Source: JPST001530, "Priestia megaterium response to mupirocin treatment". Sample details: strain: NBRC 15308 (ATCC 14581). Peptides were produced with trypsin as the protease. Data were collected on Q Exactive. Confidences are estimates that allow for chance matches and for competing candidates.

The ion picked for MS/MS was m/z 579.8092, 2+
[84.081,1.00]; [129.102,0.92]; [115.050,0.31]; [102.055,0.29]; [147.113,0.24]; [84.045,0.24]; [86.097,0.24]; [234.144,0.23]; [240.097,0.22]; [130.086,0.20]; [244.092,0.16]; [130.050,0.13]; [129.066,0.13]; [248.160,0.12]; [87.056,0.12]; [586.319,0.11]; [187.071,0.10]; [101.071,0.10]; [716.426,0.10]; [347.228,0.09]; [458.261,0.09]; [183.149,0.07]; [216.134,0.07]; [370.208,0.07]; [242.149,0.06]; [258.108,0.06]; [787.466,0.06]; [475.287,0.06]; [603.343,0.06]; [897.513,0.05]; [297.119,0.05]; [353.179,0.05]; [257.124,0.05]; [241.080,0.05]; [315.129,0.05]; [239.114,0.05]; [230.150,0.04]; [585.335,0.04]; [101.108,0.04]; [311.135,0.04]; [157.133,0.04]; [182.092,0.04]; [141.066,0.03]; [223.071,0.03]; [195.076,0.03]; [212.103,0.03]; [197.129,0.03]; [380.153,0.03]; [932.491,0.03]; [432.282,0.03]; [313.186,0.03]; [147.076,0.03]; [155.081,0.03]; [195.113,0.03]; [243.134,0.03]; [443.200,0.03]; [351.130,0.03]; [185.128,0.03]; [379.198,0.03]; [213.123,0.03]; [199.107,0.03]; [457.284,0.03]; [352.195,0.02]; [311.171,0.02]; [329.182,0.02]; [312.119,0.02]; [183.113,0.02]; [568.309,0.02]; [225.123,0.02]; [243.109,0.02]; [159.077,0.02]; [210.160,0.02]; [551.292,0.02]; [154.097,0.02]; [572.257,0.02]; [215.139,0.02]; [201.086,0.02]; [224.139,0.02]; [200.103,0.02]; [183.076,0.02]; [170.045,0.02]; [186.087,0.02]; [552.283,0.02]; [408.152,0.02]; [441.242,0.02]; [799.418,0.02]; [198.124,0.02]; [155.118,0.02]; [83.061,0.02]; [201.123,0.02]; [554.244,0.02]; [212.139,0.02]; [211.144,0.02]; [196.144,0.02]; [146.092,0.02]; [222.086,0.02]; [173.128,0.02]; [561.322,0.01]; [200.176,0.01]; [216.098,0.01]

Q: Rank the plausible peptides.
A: GGEQAIQQLSK (firm)

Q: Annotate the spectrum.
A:
84.045  Imm-E-H2O
84.081  Imm-K-NH3
86.097  Imm-L/I
87.056  a(2)
101.071  Imm-Q
101.108  Imm-K
102.055  Imm-E
115.050  b(2)
129.102  y(1)-H2O
130.086  y(1)-NH3
147.113  y(1)
216.098  a(3)
216.134  y(2)-H2O
234.144  y(2)
244.092  b(3)
297.119  int GEQ-H2O
311.171  int QLS-H2O
313.186  int QAI
315.129  int GEQ
329.182  int QLS
347.228  y(3)
370.208  int IQQ
441.242  int QAIQ
458.261  y(8)²⁺
475.287  y(4)
551.292  y(10)²⁺
585.335  y(5)-H2O
586.319  y(5)-NH3
603.343  y(5)
716.426  y(6)
787.466  y(7)
897.513  y(8)-H2O
Likely interfering peptide: KVELEEAITK (2+), giving y(2) 248.160, y(4) 432.282, y(5) 561.322, b(7) 799.418, y(8) 932.491